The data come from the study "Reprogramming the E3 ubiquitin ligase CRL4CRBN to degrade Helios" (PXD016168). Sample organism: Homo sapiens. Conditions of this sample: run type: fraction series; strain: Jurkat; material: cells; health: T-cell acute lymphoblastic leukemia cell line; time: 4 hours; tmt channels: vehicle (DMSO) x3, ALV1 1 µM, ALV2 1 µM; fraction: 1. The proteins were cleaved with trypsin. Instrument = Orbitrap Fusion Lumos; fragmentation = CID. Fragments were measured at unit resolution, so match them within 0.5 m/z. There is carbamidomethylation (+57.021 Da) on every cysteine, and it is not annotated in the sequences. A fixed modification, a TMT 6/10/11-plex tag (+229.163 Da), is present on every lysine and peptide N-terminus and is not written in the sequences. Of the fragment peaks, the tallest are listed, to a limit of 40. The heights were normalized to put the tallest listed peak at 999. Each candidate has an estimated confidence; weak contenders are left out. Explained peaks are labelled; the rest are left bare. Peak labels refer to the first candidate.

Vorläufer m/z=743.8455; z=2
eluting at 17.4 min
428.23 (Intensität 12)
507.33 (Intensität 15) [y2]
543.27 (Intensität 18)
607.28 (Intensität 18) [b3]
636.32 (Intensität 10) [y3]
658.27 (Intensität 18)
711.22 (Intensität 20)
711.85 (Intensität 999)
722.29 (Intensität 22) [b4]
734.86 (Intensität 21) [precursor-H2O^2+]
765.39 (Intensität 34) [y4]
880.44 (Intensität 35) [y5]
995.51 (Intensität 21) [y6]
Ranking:
  M(ox)DDDEEMK [90%]
Mods: oxidation on M1
Monoisotopic mass: 1485.6733 Da
Precursor mass error: +2.1 ppm
Bonds covered: 5 of 7
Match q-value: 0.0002
Observed mass: 1485.676 Da
Residues whose order the peaks leave open: M1-D2, M7-K8